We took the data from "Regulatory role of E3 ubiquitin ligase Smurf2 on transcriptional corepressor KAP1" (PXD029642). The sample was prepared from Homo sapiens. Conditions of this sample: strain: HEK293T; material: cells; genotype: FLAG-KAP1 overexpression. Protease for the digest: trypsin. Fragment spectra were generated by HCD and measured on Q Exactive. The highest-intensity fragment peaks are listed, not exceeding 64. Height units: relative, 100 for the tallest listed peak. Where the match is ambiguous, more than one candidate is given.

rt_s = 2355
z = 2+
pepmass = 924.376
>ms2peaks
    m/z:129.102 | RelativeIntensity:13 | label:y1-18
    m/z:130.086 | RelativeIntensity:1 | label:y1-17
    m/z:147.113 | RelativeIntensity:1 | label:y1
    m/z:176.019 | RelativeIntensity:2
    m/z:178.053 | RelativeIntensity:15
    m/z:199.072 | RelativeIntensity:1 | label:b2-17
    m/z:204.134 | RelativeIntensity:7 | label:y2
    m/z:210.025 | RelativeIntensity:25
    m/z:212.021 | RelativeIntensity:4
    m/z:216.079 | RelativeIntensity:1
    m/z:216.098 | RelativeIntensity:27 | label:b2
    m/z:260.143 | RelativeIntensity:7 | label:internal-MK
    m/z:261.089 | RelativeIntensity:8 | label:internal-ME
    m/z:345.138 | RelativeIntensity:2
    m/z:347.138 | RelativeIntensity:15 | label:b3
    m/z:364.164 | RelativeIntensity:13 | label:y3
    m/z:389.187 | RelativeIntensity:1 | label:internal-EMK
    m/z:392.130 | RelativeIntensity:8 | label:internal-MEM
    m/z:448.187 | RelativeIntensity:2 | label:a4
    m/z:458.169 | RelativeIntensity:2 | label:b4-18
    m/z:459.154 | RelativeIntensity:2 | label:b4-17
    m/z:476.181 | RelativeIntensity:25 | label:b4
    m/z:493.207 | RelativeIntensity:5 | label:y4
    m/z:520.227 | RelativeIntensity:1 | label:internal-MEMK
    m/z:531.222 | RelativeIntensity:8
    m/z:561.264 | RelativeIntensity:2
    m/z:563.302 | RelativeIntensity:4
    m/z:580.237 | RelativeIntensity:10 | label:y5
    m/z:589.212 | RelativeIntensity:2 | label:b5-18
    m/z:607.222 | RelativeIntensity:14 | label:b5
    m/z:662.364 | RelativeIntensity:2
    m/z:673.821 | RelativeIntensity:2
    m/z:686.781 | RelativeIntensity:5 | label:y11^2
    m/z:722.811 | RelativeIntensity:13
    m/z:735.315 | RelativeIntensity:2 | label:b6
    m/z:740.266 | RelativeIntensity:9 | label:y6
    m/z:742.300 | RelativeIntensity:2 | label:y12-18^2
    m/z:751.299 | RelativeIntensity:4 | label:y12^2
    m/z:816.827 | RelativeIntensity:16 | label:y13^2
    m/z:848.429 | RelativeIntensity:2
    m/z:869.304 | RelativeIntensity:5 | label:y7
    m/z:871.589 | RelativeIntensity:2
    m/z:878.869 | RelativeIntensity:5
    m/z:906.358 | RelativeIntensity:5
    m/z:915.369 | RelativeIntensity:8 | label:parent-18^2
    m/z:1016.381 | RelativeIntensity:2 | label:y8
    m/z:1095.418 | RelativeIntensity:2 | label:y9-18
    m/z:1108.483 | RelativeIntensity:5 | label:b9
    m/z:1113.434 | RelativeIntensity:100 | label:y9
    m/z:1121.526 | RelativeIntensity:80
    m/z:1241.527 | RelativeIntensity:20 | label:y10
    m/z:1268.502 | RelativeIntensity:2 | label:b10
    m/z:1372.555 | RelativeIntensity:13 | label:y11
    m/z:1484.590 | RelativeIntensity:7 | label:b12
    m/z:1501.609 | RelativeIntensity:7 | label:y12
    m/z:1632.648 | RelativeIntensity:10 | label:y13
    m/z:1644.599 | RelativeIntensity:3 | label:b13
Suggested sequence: SQMEMKPFEC[+57.0215]SEC[+57.0215]GK, probability 99%
Chemical formula: C74H118N20O27S4
Monoisotopic mass: 1846.7358 Da
Intensity explained: 69%
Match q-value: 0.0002
Taxon: Homo sapiens
Neutral mass: 1846.737 Da
Residues whose order the peaks leave open: S1-Q2